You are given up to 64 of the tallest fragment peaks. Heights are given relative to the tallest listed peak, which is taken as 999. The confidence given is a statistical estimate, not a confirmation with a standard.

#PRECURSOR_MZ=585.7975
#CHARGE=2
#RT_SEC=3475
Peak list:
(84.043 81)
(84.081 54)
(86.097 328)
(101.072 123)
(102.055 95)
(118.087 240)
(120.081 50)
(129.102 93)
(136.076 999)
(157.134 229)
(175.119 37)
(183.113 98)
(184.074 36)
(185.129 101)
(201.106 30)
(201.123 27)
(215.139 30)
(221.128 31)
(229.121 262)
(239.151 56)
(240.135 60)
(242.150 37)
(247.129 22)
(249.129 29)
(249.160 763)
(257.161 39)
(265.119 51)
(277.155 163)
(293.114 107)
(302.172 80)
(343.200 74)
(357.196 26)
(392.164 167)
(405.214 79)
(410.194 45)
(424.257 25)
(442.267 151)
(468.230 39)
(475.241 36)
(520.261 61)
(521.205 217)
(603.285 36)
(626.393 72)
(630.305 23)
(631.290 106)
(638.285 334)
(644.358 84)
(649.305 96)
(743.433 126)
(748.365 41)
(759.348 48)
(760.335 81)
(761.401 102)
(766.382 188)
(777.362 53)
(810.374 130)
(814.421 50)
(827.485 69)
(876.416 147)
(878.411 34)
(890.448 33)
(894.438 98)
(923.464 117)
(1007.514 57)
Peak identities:
* 118.087 = y1 +V
* 247.129 = y2 +E
* 410.194 = y3 +Y
* 638.285 = y5 +PM
* 766.382 = y6 +K
* 894.438 = y7 +Q
* 1007.514 = y8 +L
* 277.155 = b2 +YL
* 405.214 = b3 +Q
* 761.401 = b6 +KPM
* 229.121 = y2-H2O
* 748.365 = y6-H2O
* 249.160 = a2
* 242.150 = internal LQ
* 257.161 = internal QK
* 265.119 = internal YE-CO
* 293.114 = internal YE
* 357.196 = internal KPM
* 392.164 = internal PMY
* 520.261 = internal KPMY
* 521.205 = internal PMYE
* 84.043 = Imm-E-H2O
* 84.081 = Imm-K-NH3
* 86.097 = Imm-L/I
* 101.072 = Imm-Q
* 102.055 = Imm-E
* 136.076 = Imm-Y
Possible peptides:
* YLQKPMYEV: 0.99
Modified residues: none
Chemical formula: C55H83N11O15S
Theoretical neutral mass: 1169.5791 Da
Intensity explained: 65%
Taxon: Homo sapiens
Order not fixed by the main ion series: P5-M6

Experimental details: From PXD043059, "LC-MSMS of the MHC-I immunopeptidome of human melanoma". The material is from Homo sapiens. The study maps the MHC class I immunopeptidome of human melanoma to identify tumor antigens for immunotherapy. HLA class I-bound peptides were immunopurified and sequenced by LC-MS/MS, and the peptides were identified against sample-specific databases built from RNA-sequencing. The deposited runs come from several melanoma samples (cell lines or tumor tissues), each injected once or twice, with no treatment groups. Experimental condition: extract: MHC class I immunoprecipitated peptides. Protease digestion: not performed. Spectrometer: orbitrap.